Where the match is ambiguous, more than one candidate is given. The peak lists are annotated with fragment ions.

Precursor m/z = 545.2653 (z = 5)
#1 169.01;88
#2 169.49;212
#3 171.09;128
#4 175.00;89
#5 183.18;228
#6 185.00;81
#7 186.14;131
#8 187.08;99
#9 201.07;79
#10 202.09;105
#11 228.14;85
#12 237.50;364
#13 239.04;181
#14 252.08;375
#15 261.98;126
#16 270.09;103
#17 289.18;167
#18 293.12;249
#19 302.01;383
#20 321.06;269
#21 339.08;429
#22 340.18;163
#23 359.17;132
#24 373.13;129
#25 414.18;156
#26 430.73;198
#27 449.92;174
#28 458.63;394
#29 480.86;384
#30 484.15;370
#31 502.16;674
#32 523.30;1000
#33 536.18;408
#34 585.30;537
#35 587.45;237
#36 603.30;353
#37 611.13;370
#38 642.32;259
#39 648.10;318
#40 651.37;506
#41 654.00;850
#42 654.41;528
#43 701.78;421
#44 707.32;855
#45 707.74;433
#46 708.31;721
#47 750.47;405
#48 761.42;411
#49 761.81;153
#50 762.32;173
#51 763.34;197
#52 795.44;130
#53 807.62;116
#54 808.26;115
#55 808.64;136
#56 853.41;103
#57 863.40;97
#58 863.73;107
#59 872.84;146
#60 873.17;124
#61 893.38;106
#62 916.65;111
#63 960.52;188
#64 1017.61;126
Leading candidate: none found
Measured neutral mass: 2721.290 Da

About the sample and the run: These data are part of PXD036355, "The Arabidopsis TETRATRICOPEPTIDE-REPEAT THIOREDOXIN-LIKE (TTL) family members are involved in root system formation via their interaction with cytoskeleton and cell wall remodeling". Taxonomy: Arabidopsis thaliana. Sample details: material: seedlings (2-week-old); extract: anti-GFP immunoprecipitate. Digestion protease: trypsin. Source instrument: Orbitrap Fusion. Fragment masses are of low resolution, good to about 0.5 m/z.